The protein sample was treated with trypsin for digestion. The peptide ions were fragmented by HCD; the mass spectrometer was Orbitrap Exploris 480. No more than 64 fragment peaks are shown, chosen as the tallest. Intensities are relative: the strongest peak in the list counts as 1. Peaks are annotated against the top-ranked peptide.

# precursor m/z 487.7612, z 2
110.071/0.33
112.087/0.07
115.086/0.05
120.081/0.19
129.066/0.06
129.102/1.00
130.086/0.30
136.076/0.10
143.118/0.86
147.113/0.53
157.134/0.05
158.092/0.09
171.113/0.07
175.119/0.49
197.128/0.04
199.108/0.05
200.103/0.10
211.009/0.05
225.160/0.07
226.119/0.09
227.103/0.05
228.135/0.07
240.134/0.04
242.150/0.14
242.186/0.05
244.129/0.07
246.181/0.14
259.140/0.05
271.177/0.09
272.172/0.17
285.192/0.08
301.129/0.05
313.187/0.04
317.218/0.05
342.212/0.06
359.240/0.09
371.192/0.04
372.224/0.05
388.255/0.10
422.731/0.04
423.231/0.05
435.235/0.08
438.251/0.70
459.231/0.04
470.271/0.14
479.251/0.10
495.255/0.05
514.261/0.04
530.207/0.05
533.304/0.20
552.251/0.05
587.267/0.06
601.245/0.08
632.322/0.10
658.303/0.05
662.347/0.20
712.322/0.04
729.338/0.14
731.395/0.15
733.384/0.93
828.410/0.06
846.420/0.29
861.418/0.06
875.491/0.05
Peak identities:
| m/z | ion |
|---|---|
| 147.113 | y(1) +K |
| 246.181 | y(2) +V |
| 317.218 | y(3) +A |
| 388.255 | y(4) +A |
| 632.322 | y(6) +EN(+0.98) |
| 731.395 | y(7) +V |
| 846.420 | y(8) +D |
| 244.129 | b(2) +KD |
| 587.267 | b(5) +VEN(+0.98) |
| 658.303 | b(6) +A |
| 729.338 | b(7) +A |
| 828.410 | b(8) +V |
| 129.102 | y(1)-H2O |
| 130.086 | y(1)-NH3 |
| 226.119 | b(2)-H2O |
| 227.103 | b(2)-NH3 |
| 479.251 | precursor-NH3++ |
| 242.150 | AAV internal |
Peptide: KDVEN(+0.98)AAVK
How sure: confident, 98%
Next best: n/a
Modifications: deamidation on N5
Calculated mass: 973.5080 Da
Observed mass: 973.508 Da
Residues the ladder does not order: E4-N5